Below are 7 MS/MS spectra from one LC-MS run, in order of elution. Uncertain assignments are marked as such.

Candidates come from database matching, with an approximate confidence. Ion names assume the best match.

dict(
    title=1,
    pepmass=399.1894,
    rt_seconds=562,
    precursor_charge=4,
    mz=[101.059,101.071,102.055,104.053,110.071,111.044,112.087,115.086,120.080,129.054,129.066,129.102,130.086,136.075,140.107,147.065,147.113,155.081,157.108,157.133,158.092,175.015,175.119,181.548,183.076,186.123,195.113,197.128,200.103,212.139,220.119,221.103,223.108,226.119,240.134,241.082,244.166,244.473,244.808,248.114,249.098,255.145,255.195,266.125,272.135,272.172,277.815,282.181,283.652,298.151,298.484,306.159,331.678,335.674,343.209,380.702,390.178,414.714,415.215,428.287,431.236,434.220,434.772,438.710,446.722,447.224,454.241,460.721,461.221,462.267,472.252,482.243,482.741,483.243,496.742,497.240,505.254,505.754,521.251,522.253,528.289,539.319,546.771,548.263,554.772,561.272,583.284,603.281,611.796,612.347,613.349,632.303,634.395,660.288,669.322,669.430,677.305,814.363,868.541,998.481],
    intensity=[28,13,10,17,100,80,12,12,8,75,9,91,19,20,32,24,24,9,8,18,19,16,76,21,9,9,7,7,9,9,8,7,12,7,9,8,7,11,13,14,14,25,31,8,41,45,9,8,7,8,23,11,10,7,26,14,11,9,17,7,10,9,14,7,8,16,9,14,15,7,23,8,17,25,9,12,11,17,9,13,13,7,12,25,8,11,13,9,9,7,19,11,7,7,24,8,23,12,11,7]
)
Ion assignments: {"175.119": "y1 +R", "306.159": "y2 +M", "434.220": "y3 +Q", "548.263": "y4 +N", "677.305": "y5 +E", "814.363": "y6 +H", "998.481": "y7 +K[Propionyl]", "632.303": "y9²⁺ +HQ", "157.108": "y1-H2O", "158.092": "y1-NH3", "266.125": "y4-NH3²⁺", "554.772": "y8-H2O²⁺", "101.071": "Imm-Q", "102.055": "Imm-E", "104.053": "Imm-M", "110.071": "Imm-H", "112.087": "Imm-R-NH3"}
Interpretation: MAQHQK[Propionyl]HENQMR (confidence 85%); alternatively none of these (confidence 15%)
Error: -1.0 ppm; Matched intensity: 22%; Backbone bonds with an ion: 8 of 11; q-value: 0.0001; Protein: STE20-like serine/threonine-protein kinase (SLK, Q9H2G2); Precursor neutral mass: 1592.728 Da

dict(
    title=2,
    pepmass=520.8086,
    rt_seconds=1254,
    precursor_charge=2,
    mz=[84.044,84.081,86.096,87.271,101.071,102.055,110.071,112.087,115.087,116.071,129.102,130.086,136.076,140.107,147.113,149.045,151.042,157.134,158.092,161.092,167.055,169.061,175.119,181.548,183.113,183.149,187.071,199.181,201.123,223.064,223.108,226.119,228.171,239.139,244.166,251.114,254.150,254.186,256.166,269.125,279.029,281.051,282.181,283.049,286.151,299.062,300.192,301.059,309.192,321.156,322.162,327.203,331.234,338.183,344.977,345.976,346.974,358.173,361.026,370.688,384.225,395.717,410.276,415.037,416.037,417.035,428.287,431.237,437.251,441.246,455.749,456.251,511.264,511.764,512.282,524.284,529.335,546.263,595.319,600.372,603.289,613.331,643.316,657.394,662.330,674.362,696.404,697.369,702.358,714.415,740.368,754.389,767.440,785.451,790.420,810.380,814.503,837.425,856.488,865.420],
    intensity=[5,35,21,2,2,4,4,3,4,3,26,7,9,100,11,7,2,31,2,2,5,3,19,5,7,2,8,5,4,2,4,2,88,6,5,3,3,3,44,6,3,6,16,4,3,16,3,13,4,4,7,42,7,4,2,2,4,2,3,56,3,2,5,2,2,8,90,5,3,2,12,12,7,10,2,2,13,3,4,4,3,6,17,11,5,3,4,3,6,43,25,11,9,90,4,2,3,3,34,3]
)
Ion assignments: {"147.113": "y1 +K", "331.234": "y2 +K[Propionyl]", "428.287": "y3 +P", "529.335": "y4 +T", "600.372": "y5 +A", "657.394": "y6 +G", "714.415": "y7 +G", "785.451": "y8 +A", "856.488": "y9 +A", "256.166": "b2 +K[Propionyl]A", "327.203": "b3 +A", "384.225": "b4 +G", "441.246": "b5 +G", "512.282": "b6 +A", "613.331": "b7 +T", "129.102": "y1-H2O", "130.086": "y1-NH3", "410.276": "y3-H2O", "696.404": "y7-H2O", "767.440": "y8-H2O", "239.139": "b2-NH3", "309.192": "b3-H2O", "595.319": "b7-H2O", "157.134": "a1", "228.171": "a2", "254.186": "internal PK[Propionyl]-CO", "282.181": "internal PK[Propionyl]", "84.081": "Imm-K-NH3"}
Interpretation: K[Propionyl]AAGGATPK[Propionyl]K (confidence 90%)
Error: +0.1 ppm; Matched intensity: 54%; Backbone bonds with an ion: 9 of 9; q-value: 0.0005; Protein: Histone H1.2 (H1-2, P16403); Precursor neutral mass: 1039.603 Da

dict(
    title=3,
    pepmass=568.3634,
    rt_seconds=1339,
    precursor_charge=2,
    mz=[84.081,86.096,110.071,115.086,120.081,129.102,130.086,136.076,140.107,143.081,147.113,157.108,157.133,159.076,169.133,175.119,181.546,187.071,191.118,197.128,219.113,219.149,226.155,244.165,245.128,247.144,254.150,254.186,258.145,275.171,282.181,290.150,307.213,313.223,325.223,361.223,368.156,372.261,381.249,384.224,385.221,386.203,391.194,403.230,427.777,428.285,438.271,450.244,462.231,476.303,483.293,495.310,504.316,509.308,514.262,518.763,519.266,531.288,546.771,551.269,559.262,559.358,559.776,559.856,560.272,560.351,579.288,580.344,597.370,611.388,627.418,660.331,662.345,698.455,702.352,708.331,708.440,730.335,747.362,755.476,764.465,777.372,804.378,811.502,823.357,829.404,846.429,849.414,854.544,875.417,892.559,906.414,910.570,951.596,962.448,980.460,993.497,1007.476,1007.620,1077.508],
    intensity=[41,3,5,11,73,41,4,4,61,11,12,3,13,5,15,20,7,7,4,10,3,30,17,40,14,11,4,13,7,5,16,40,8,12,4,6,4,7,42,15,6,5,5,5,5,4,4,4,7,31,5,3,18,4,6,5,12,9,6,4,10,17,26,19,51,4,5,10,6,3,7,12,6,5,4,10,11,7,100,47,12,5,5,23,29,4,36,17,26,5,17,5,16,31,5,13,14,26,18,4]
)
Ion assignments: {"147.113": "y1 +K", "244.165": "y2 +P", "372.261": "y3 +K", "627.418": "y5 +AK[Propionyl]", "698.455": "y6 +A", "755.476": "y7 +G", "854.544": "y8 +V", "427.777": "y8²⁺", "951.596": "y9 +P", "476.303": "y9²⁺", "282.181": "b2 +K[Propionyl]P", "381.249": "b3 +V", "438.271": "b4 +G", "509.308": "b5 +A", "580.344": "b6 +A", "764.465": "b7 +K[Propionyl]", "892.559": "b8 +K", "495.310": "b9²⁺ +P", "129.102": "y1-H2O", "130.086": "y1-NH3", "226.155": "y2-H2O", "157.133": "a1", "254.186": "a2", "559.358": "precursor-H2O²⁺", "254.150": "internal PVG", "384.224": "internal GAAK[Propionyl]", "84.081": "Imm-K-NH3", "559.856": "precursor-H2O²⁺+i"}
Interpretation: K[Propionyl]PVGAAK[Propionyl]KPK (confidence 60%); alternatively K[Propionyl]PVGAAKK[Propionyl]PK (confidence 25%)
Protein: Histone H1.2 (H1-2, P16403); Precursor neutral mass: 1134.712 Da

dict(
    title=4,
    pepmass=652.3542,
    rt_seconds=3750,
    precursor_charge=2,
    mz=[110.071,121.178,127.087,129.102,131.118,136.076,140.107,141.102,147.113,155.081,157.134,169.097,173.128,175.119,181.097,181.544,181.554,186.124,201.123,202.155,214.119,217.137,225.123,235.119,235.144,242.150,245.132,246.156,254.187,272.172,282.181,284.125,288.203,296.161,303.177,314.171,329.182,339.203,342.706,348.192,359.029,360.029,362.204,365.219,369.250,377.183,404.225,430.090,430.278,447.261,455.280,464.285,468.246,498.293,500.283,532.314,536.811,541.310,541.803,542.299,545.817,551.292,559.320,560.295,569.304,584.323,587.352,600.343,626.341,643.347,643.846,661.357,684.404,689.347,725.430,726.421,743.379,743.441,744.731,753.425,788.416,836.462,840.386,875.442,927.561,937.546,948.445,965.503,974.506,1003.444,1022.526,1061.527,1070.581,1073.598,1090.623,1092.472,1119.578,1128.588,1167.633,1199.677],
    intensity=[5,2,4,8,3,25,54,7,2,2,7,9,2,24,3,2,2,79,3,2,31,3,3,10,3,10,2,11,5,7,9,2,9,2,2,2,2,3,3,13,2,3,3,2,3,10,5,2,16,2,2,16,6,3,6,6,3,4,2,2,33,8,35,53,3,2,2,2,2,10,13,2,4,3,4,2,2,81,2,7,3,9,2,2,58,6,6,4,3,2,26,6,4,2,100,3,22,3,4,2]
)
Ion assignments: {"175.119": "y1 +R", "303.177": "y2 +Q", "404.225": "y3 +T", "551.292": "y4 +F", "836.462": "y6 +K[Propionyl]T", "965.503": "y7 +E", "1022.526": "y8 +G", "1119.578": "y9 +P", "560.295": "y9²⁺", "282.181": "b2 +K[Propionyl]P", "339.203": "b3 +G", "468.246": "b4 +E", "157.134": "a1", "254.187": "a2", "643.347": "precursor-H2O²⁺", "643.846": "precursor-NH3²⁺", "284.125": "internal PGE", "377.183": "internal FTQ"}
Interpretation: K[Propionyl]PGEK[Propionyl]TFTQR (confidence 90%)
Error: +0.5 ppm; Matched intensity: 21%; Backbone bonds with an ion: 8 of 9; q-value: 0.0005; Protein: Non-POU domain-containing octamer-binding protein (NONO, Q15233); Precursor neutral mass: 1302.694 Da

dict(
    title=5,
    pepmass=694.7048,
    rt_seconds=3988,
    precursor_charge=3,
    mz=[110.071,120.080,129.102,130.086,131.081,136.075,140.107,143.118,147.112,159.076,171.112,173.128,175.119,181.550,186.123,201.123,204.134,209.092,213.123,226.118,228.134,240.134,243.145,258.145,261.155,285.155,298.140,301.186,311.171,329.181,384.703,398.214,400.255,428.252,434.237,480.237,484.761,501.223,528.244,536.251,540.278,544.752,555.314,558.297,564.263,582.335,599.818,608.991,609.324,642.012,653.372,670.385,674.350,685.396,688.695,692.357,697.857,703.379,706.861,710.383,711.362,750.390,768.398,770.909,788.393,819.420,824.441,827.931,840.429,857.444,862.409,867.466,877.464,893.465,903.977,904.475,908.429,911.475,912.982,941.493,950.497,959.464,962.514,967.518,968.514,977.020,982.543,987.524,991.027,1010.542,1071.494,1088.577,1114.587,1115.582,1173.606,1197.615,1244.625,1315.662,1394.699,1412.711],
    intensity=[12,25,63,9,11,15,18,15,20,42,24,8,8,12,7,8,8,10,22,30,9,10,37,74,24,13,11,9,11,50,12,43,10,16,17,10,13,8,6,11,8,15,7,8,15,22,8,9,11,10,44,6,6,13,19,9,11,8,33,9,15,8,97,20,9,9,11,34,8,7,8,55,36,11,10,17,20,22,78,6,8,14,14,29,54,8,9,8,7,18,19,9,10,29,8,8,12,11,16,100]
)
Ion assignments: {"147.112": "y1 +K", "204.134": "y2 +G", "261.155": "y3 +G", "131.081": "y3²⁺", "398.214": "y4 +H", "582.335": "y5 +K[Propionyl]", "653.372": "y6 +A", "768.398": "y7 +D", "384.703": "y7²⁺", "867.466": "y8 +V", "434.237": "y8²⁺", "968.514": "y9 +T", "484.761": "y9²⁺", "1115.582": "y10 +F", "558.297": "y10²⁺", "1244.625": "y11 +E", "1315.662": "y12 +A", "1412.711": "y13 +P", "706.861": "y13²⁺", "770.909": "y14²⁺ +K", "827.931": "y15²⁺ +N", "877.464": "y16²⁺ +V", "912.982": "y17²⁺ +A", "608.991": "y17³⁺", "962.514": "y18²⁺ +V", "642.012": "y18³⁺", "991.027": "y19²⁺ +G", "159.076": "b2 +TG", "258.145": "b3 +V", "329.181": "b4 +A", "428.252": "b5 +V", "670.385": "b7 +NK", "967.518": "b10 +PAE", "1114.587": "b11 +F", "911.475": "b17²⁺", "129.102": "y1-H2O", "130.086": "y1-NH3", "186.123": "y2-H2O", "243.145": "y3-H2O", "750.390": "y7-H2O", "1394.699": "y13-H2O", "697.857": "y13-H2O²⁺", "819.420": "y15-NH3²⁺", "903.977": "y17-H2O²⁺", "904.475": "y17-NH3²⁺", "240.134": "b3-H2O", "311.171": "b4-H2O", "950.497": "b10-NH3", "1197.615": "b12-H2O", "301.186": "a4", "400.255": "a5", "688.695": "precursor-H2O³⁺", "143.118": "internal VA-CO", "171.112": "internal VA", "173.128": "internal TV-CO", "201.123": "internal TV", "228.134": "internal GVA", "285.155": "internal AVN", "298.140": "internal PAE", "110.071": "Imm-H", "120.080": "Imm-F", "609.324": "y17³⁺+i"}
Interpretation: TGVAVNKPAEFTVDAK[Propionyl]HGGK (confidence 90%)
Error: +1.0 ppm; Matched intensity: 77%; Backbone bonds with an ion: 19 of 19; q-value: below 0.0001; Protein: Filamin-A (FLNA, P21333); Precursor neutral mass: 2081.093 Da

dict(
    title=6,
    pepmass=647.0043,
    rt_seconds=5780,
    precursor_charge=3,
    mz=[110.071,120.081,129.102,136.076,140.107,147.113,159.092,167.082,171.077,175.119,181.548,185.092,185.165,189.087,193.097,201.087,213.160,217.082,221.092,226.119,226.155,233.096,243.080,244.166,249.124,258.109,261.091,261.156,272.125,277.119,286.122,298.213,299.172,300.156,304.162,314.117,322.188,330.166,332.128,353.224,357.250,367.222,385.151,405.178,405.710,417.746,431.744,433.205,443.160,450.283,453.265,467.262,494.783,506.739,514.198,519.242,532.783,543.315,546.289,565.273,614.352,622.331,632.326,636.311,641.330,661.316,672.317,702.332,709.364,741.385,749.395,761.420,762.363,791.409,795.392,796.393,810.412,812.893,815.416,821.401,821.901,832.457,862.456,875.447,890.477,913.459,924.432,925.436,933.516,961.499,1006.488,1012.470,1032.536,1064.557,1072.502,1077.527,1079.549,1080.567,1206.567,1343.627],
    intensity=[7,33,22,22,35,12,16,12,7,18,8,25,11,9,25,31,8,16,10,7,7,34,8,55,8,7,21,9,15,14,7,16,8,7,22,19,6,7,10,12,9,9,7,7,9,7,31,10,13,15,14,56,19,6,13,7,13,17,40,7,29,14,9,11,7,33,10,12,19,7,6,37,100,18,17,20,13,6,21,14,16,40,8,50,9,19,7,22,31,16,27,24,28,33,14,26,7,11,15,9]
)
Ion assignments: {"175.119": "y1 +R", "304.162": "y2 +E", "433.205": "y3 +E", "546.289": "y4 +L", "661.316": "y5 +D", "762.363": "y6 +T", "875.447": "y7 +I", "1006.488": "y8 +M", "1077.527": "y9 +A", "1206.567": "y10 +E", "1343.627": "y11 +H", "672.317": "y11²⁺", "821.401": "y13²⁺ +NK[Propionyl]", "913.459": "y14²⁺ +K[Propionyl]", "298.213": "b2 +LK[Propionyl]", "367.222": "b5²⁺ +NK[Propionyl]H", "431.744": "b6²⁺ +E", "933.516": "b7 +A", "467.262": "b7²⁺", "1064.557": "b8 +M", "532.783": "b8²⁺", "812.893": "y13-NH3²⁺", "641.330": "precursor-NH3³⁺", "314.117": "internal EAM-H2O", "330.166": "internal ITD", "332.128": "internal EAM", "565.273": "internal NK[Propionyl]HE", "110.071": "Imm-H", "821.901": "y13²⁺+i"}
Interpretation: LK[Propionyl]NK[Propionyl]HEAMITDLEER (confidence 90%)
Error: +1.5 ppm; Matched intensity: 38%; Backbone bonds with an ion: 13 of 14; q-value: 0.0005; Protein: Myosin-9 (MYH9, P35579); Precursor neutral mass: 1937.991 Da

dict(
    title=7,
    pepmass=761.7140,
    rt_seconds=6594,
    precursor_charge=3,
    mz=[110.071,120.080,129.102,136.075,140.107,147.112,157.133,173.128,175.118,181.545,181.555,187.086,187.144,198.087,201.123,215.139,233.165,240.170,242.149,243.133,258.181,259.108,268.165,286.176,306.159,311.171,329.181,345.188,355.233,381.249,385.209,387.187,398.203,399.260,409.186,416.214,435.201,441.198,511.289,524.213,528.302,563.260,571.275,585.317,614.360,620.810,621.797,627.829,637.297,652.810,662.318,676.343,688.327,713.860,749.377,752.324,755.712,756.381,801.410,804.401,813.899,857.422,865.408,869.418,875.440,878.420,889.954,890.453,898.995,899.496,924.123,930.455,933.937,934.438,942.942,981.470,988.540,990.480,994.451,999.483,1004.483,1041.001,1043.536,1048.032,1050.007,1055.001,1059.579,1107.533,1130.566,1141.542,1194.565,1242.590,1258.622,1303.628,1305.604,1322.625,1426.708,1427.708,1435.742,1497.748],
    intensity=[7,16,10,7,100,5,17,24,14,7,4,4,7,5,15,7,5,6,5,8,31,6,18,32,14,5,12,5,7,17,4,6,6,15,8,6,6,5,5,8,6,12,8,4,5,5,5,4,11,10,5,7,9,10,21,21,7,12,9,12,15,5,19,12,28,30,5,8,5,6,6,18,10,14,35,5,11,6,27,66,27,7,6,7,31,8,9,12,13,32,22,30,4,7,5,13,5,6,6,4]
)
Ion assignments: {"175.118": "y1 +R", "306.159": "y2 +M", "435.201": "y3 +E", "563.260": "y4 +Q", "676.343": "y5 +I", "804.401": "y6 +Q", "875.440": "y7 +A", "1004.483": "y8 +E", "1141.542": "y9 +H", "571.275": "y9²⁺", "1242.590": "y10 +T", "621.797": "y10²⁺", "1426.708": "y11 +K[Propionyl]", "713.860": "y11²⁺", "1497.748": "y12 +A", "749.377": "y12²⁺", "813.899": "y13²⁺ +E", "878.420": "y14²⁺ +E", "942.942": "y15²⁺ +E", "999.483": "y16²⁺ +L", "1050.007": "y17²⁺ +T", "286.176": "b2 +K[Propionyl]T", "399.260": "b3 +L", "528.302": "b4 +E", "857.422": "b7 +EEA", "869.418": "y14-H2O²⁺", "933.937": "y15-H2O²⁺", "990.480": "y16-H2O²⁺", "1041.001": "y17-H2O²⁺", "268.165": "b2-H2O", "381.249": "b3-H2O", "157.133": "a1", "258.181": "a2", "755.712": "precursor-H2O³⁺", "187.144": "internal TL-CO", "215.139": "internal TL", "242.149": "internal QI", "243.133": "internal LE", "385.209": "internal EAK[Propionyl]", "110.071": "Imm-H", "934.438": "y15-H2O²⁺+i", "1427.708": "y11+i"}
Interpretation: K[Propionyl]TLEEEAK[Propionyl]THEAQIQEMR (confidence 90%)
Error: -0.5 ppm; Matched intensity: 52%; Backbone bonds with an ion: 17 of 17; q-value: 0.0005; Protein: Myosin-9 (MYH9, P35579); Precursor neutral mass: 2282.120 Da

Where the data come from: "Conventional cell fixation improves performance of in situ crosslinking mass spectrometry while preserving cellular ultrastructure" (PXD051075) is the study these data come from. Species in the dataset: Escherichia coli and Homo sapiens. The study tests whether pre-fixing cells with 4% formaldehyde, optionally followed by Triton X-100 permeabilization, preserves cell structure and improves in situ protein labeling and crosslinking for crosslinking mass spectrometry. These runs are monovalent NHS-ester labeling experiments in A549 lung carcinoma cells, comparing live cells with formaldehyde-fixed and fixed plus permeabilized cells, to measure the percent of the proteome labeled. Recorded for this sample: strain: A549; material: cells; treatment: 4% formaldehyde fixation; dose: 1 mM labeling reagent; time: 30 min labeling; medium: Ham's F-12K with 10% FBS. Enzyme: trypsin. The fragmentation method was HCD, and the measurements were made on Orbitrap Eclipse.